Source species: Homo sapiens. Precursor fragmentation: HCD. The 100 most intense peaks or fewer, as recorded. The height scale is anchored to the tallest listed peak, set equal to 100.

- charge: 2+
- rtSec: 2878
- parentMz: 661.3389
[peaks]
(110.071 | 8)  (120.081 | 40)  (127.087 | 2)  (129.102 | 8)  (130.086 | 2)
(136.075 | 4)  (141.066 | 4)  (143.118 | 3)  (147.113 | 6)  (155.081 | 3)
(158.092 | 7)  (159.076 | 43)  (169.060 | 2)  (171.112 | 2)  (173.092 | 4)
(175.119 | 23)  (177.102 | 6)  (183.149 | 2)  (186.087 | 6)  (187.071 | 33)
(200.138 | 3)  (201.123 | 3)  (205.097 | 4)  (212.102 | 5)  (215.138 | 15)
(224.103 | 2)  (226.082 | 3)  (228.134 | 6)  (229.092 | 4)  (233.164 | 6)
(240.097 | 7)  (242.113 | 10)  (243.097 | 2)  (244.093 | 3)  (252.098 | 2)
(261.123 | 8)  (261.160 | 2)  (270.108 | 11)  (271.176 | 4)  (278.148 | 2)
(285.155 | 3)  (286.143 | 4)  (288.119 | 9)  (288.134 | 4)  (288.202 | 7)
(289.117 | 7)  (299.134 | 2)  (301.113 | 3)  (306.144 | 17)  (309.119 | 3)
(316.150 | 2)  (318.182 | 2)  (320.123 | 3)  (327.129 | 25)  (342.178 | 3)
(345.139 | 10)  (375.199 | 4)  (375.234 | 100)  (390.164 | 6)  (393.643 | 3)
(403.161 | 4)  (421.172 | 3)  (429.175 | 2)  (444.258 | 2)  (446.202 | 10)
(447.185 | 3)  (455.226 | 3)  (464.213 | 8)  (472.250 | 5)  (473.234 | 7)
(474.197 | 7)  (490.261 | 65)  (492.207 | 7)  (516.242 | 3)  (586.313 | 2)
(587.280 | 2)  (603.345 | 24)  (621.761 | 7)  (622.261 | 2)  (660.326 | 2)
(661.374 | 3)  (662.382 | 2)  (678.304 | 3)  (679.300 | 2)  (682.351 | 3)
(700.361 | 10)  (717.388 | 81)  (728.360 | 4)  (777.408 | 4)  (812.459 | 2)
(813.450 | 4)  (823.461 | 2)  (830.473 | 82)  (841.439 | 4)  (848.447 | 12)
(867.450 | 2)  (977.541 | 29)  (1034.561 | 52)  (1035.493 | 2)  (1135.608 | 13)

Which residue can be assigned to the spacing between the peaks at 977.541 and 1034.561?
Gap of 57.020 observed, consistent with residue mass 57.021 for glycine (G).

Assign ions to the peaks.
175.119: y1 +R
288.202: y2 +L
375.234: y3 +S
490.261: y4 +N[+0.9840]
603.345: y5 +I
717.388: y6 +N
830.473: y7 +I
977.541: y8 +F
1034.561: y9 +G
1135.608: y10 +T
187.071: b2 +DA
288.119: b3 +T
345.139: b4 +G
492.207: b5 +F
158.092: y1-NH3
271.176: y2-NH3
472.250: y4-H2O
473.234: y4-NH3
586.313: y5-NH3
700.361: y6-NH3
812.459: y7-H2O
813.450: y7-NH3
169.060: b2-H2O
270.108: b3-H2O
327.129: b4-H2O
474.197: b5-H2O
587.280: b6-H2O
159.076: a2
464.213: a5
155.081: internal-AT-H2O
173.092: internal-AT
177.102: internal-GF-CO
200.138: internal-IN-CO
201.123: internal-SL
205.097: internal-GF
228.134: internal-IN
233.164: internal-FI-CO
261.160: internal-FI
288.134: internal-TGF-H2O
306.144: internal-TGF
316.150: internal-IN[+0.9840]S
318.182: internal-GFI
375.199: internal-FIN
120.081: immonium F

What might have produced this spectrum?
DATGFININ[+0.9840]SLR, secure, 99%

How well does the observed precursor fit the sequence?
Computed m/z 661.3410, giving -3.1 ppm error.

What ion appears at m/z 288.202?
m/z 288.202 is identified as y2, representing the last 2 residues (LR), charge 1+.